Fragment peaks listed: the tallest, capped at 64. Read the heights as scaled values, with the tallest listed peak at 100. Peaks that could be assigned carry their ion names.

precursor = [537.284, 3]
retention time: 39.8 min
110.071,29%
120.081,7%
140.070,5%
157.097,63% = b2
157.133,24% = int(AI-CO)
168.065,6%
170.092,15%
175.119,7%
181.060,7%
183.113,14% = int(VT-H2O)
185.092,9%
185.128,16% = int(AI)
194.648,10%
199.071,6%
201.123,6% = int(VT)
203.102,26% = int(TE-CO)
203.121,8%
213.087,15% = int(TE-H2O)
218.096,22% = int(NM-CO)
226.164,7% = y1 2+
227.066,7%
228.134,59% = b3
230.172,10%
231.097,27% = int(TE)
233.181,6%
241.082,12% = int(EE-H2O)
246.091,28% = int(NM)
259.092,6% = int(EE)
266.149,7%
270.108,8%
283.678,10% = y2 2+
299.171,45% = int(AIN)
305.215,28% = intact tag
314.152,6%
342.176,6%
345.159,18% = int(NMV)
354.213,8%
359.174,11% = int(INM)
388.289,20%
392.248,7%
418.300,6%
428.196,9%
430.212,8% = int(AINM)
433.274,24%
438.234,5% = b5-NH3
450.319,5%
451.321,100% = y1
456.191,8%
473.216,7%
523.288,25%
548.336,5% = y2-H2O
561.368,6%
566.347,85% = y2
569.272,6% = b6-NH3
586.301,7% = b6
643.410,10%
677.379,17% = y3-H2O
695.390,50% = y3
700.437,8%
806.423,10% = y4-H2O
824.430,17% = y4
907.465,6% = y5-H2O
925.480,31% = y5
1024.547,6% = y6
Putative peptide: GVAINMVTEEDK[TMTpro]
Match probability: 99%
Chemical formula: C62[13C]7H117N15[15N]2O24S | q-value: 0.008 | Taxon: Homo sapiens | Order taken from the database: G1-V2, I4-M6

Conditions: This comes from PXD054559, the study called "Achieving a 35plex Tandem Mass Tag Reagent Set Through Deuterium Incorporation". The sample originates from Homo sapiens. Sample details: material: cells. The proteins were cleaved with trypsin. The peptide ions were fragmented by HCD.